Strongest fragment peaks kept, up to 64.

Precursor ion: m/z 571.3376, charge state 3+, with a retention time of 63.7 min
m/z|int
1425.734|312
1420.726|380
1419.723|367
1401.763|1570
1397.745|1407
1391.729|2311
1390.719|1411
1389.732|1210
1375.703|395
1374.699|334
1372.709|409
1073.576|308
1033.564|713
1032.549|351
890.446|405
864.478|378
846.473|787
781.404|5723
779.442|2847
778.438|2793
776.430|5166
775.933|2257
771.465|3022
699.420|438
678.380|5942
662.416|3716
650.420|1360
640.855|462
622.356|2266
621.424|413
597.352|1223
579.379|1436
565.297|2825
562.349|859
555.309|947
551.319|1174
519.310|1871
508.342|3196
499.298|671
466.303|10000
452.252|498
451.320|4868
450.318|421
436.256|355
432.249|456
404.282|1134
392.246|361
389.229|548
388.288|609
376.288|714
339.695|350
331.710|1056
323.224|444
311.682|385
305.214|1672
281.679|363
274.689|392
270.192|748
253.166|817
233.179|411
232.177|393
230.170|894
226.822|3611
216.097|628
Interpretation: [TMTpro]-VDFDLRPGGK[TMTpro]
Estimated probability: 0.99
Explained intensity: 37% | Cleavages seen: 6 of 9 | Protein: Glutamate-ammonia-ligase adenylyltransferase (glnE, Q6MRB3) | Protein's organism: Bdellovibrio bacteriovorus
Identified fragments: 451.320: y1; 508.342: y2; 662.416: y4; 331.710: y4^2+; 466.303: y6^2+; 597.352: y8^2+; 404.282: b1; 519.310: b2; 781.404: b4; 1033.564: b6-NH3; 376.288: a1; 305.214: tag ion

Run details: Derived from Bdellovibrio bacteriovorus HD100. The sample: strain: HD100 and K-12 MG1655; material: cell pellet; genotype: wild type; medium: Ca/HEPES buffer. Digestion protease: trypsin. Acquisition was done on Orbitrap Fusion Lumos.